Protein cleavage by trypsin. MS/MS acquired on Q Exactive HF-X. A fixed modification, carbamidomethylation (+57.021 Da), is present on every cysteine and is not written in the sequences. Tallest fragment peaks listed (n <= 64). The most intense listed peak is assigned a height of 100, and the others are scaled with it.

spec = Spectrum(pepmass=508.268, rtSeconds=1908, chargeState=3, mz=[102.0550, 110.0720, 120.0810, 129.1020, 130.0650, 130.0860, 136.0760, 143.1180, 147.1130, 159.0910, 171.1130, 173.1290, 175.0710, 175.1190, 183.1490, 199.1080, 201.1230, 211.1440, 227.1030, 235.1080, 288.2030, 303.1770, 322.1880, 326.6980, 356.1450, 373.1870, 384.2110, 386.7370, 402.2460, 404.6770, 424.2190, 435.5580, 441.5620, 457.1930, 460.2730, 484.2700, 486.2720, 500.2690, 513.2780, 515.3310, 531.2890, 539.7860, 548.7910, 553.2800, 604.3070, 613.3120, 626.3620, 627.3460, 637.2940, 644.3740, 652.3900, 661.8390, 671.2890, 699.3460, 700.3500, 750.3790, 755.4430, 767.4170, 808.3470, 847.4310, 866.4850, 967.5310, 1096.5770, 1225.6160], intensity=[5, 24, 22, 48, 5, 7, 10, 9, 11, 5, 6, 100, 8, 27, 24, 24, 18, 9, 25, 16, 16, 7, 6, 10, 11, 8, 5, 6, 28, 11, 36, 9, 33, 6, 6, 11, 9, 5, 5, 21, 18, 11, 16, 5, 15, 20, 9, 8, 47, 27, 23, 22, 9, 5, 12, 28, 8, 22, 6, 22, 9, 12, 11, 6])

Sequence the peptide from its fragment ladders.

The precursor m/z of 508.268 at charge 3+ translates to a neutral mass of 1521.782 Da.

From the C-terminus, the y series, with water plus one proton (19.018) as its origin:
y1 175.1190: +156.1012 = R
y2 303.1770: +128.0580 = Q
y3 402.2460: +99.0690 = V
y4 515.3310: +113.0850 = L/I
y5 652.3900: +137.0590 = H
y6 767.4170: +115.0270 = D
y7 866.4850: +99.0680 = V
y8 967.5310: +101.0460 = T
y9 1096.5770: +129.0460 = E
y10 1225.6160: +129.0390 = E
The gap from the last y ion to the whole peptide (MH+) is 297.17, which corresponds to an unread stretch

So far the sequence reads (297.17 Da)EETVDHLVQR, with masses in place of the unread parts. Each L may be isoleucine.

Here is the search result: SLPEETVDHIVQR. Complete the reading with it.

297.17: SLP, 297.169 by calculation
Peptide mass: 1521.779 Da (calculated).

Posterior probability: 99%
What each peak is: 102.0550 (E immonium) | 110.0720 (H immonium) | 173.1290 (a(2)) | 175.1190 (y(1)) | 183.1490 (internal LP-CO) | 199.1080 (internal PE-CO) | 201.1230 (b(2)) | 211.1440 (internal LP) | 227.1030 (internal PE) | 303.1770 (y(2)) | 326.6980 (y(5)^2+) | 356.1450 (internal PEE) | 384.2110 (y(6)^2+) | 402.2460 (y(3)) | 441.5620 (y(11)^3+) | 457.1930 (internal PEET) | 484.2700 (y(8)^2+) | 515.3310 (y(4)) | 539.7860 (y(9)-H2O^2+) | 548.7910 (y(9)^2+) | 604.3070 (y(10)-H2O^2+) | 613.3120 (y(10)^2+) | 652.3900 (y(5)) | 661.8390 (y(11)^2+) | 671.2890 (internal PEETVD) | 767.4170 (y(6)) | 866.4850 (y(7)) | 967.5310 (y(8)) | 1096.5770 (y(9)) | 1225.6160 (y(10))